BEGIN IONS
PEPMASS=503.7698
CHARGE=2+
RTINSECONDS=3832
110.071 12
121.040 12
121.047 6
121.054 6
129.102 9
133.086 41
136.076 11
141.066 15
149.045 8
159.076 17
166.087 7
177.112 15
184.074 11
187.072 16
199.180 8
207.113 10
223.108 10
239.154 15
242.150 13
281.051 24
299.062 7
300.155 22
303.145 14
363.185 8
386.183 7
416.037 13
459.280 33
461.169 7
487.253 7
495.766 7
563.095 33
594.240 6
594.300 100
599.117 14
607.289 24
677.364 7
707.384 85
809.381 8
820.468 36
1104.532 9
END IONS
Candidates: {"GELLGRQSF": "very high, 99%"}
Modifications: none
Error: +0.7 ppm
Backbone bonds with an ion: 4 of 8
Source protein: Protein Mdm4 (MDM4, O15151)
Residues: 82-90
Organism: Homo sapiens
Measured neutral mass: 1005.525 Da
Residues whose order the peaks leave open: G1-E2, G5-S8
Marked peaks:
- a2, 159.076
- y1, 166.087
- b2, 187.072
- b3, 300.155
- y5, 594.300
- y6, 707.384
- y7, 820.468

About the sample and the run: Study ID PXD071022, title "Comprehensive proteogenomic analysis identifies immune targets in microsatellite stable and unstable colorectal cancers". Sample origin: Homo sapiens. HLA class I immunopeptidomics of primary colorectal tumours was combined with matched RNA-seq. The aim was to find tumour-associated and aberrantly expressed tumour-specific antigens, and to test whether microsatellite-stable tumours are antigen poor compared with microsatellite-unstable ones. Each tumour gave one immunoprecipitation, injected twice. The samples were not digested with a protease. Acquisition instrument: Orbitrap Ascend.